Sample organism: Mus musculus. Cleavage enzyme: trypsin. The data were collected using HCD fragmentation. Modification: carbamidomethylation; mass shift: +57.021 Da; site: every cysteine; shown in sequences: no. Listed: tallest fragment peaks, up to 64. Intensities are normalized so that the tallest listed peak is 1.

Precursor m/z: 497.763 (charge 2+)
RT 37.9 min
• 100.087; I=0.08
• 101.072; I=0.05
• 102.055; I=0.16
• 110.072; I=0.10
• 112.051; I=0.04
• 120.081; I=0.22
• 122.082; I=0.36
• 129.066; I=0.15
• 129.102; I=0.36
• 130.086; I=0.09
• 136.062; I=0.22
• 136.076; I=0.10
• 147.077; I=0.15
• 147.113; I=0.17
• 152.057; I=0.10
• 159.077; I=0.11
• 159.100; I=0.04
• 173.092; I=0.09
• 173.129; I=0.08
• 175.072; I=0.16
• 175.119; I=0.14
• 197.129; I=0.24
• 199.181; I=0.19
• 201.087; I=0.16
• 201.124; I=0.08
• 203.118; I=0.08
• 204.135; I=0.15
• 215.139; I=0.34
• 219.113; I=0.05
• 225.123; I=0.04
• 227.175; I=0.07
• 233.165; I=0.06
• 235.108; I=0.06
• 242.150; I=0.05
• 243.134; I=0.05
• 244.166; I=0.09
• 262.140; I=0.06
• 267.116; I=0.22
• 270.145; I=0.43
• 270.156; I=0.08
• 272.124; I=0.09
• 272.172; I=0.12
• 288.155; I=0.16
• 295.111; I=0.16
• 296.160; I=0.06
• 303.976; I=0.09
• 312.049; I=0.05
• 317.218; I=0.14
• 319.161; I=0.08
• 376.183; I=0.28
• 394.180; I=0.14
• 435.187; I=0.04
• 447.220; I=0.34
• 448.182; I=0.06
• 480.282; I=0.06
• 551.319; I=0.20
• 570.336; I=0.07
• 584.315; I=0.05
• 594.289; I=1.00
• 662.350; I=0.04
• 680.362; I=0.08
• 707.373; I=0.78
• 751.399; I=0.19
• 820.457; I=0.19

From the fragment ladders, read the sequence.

A neutral mass of 993.511 Da follows from the precursor at m/z 497.763 with charge 2+.

y series | from C-terminus | start H2O + H+ (19.018):
y1 147.113: +128.095 = K
y2 262.140: +115.027 = D
y3 319.161: +57.021 = G
y4 376.183: +57.022 = G
y5 447.220: +71.037 = A
y6 594.289: +147.069 = F
y7 707.373: +113.084 = L/I
y8 820.457: +113.084 = L/I
From the last y ion to the whole peptide (MH+): 174.06 = perhaps S + S

Starting from a proton (1.007), the b series reads from the N-terminus:
b2 175.072: +174.065 = perhaps S + S
b3 288.155: +113.083 = L/I

Combined: <gap 174.065>LLFAGGDK. These steps give only the mass of each gap. Mass does not tell L from I, so L stands for either.

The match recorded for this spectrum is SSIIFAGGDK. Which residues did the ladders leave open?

SS weighs 174.064, for the gap of 174.065.
Total: 993.513 Da calculated, 993.511 Da from the precursor.

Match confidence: very strong
Assigned peaks:
| m/z | ion |
|---|---|
| 101.072 | internal-AG-CO |
| 120.081 | immonium F |
| 129.066 | internal-AG |
| 129.102 | y1-H2O |
| 130.086 | y1-NH3 |
| 147.077 | a2 |
| 147.113 | y1 |
| 173.129 | internal-SI-CO |
| 175.072 | b2 |
| 199.181 | internal-II-CO |
| 201.124 | internal-SI |
| 219.113 | internal-FA |
| 227.175 | internal-II |
| 262.140 | y2 |
| 270.145 | b3-H2O |
| 288.155 | b3 |
| 319.161 | y3 |
| 376.183 | y4 |
| 447.220 | y5 |
| 594.289 | y6 |
| 707.373 | y7 |
| 820.457 | y8 |